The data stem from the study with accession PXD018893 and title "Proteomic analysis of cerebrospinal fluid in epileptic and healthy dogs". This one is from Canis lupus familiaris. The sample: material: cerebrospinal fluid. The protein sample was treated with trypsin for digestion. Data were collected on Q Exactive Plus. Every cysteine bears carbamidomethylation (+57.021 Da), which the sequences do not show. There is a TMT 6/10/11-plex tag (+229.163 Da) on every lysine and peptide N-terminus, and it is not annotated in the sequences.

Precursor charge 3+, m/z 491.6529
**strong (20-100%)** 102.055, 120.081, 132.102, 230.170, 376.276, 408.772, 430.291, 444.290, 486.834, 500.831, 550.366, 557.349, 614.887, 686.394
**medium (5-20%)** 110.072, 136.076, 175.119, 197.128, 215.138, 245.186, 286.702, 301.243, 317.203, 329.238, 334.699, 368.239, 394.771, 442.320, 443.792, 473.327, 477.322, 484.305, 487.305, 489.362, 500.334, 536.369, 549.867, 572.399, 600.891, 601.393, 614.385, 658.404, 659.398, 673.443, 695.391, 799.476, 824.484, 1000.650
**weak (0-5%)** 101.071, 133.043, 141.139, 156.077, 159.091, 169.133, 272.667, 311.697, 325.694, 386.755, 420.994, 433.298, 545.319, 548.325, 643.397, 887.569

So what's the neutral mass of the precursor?
Mass (neutral) 1471.937 Da, computed as (m/z − 1.00728) × 3.

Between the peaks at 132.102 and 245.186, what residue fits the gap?
The residue matching the gap of 113.084 is leucine or isoleucine (L/I), residue mass 113.084.

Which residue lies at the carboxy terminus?
Leucine or isoleucine, symbol L/I.

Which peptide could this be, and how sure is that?
1. KQTALVELL [confident]

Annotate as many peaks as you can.
101.071 -> immonium Q, 102.055 -> immonium E, 132.102 -> y_1+, 230.170 -> cleaved tag, 245.186 -> y_2+, 408.772 -> b_3++, 444.290 -> b_4++, 500.831 -> b_5++, 550.366 -> b_6++, 614.887 -> b_7++, 887.569 -> b_4+, 1000.650 -> b_5+

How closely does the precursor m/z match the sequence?
The computed m/z is 491.6533; the error is therefore -0.7 ppm.

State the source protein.
Albumin (ALB, P49822), residues 549 to 557 (other genes whose proteins hold it: 1).

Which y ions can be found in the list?
y1 and y2.

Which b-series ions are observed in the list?
b3, b4, b5, b6 and b7.